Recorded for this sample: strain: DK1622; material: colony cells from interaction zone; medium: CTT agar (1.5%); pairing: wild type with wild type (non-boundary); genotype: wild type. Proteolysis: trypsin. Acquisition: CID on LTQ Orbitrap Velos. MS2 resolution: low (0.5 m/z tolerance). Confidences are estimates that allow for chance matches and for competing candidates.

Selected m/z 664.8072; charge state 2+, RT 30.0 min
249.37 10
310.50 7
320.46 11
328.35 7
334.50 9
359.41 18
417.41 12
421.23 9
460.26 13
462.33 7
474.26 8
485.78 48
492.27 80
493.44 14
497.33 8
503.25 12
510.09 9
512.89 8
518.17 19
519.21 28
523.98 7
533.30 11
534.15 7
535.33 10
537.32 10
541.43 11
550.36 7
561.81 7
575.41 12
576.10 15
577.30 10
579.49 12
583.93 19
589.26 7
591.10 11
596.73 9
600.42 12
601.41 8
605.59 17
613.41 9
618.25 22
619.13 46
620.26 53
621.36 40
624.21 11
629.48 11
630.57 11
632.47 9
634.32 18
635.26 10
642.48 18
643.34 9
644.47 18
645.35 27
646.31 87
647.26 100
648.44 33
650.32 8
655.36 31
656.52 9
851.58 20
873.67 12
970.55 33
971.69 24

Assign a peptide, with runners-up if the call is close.
AEGTPPAEGSEQR (high, 95%)

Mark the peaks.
{"485.78": "y9++", "519.21": "y4", "535.33": "b6-H2O", "576.10": "y5", "624.21": "b7", "629.48": "y12++", "655.36": "p-H2O++", "970.55": "y9", "971.69": "y9 13C"}